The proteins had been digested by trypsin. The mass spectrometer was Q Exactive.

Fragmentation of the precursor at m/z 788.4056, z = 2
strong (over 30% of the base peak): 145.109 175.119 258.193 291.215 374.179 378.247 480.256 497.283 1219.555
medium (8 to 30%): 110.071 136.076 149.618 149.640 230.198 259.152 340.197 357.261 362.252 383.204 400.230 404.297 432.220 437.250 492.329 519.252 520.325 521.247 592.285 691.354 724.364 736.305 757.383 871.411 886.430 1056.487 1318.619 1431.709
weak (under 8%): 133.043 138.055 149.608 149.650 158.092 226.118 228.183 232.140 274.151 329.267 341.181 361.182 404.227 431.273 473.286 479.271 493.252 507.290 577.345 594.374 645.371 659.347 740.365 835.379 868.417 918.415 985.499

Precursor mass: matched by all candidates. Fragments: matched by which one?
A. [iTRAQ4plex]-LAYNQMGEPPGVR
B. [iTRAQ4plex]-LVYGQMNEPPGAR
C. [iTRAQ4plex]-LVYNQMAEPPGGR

[iTRAQ4plex]-LVYGQMNEPPGAR (B). Matched b and y fragment ions: 3 for A, 12 for B and 8 for C.

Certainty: confident
Fragment matches:
175.119 → y1
400.230 → y4
497.283 → y5
740.365 → y7
871.411 → y8
1056.487 → y10
1219.555 → y11
1318.619 → y12
258.193 → b1
357.261 → b2
520.325 → b3
577.345 → b4
158.092 → y1-NH3
383.204 → y4-NH3
480.256 → y5-NH3
230.198 → a1
329.267 → a2
492.329 → a3
226.118 → internal PGA
136.076 → imm. Y
145.109 → cleaved tag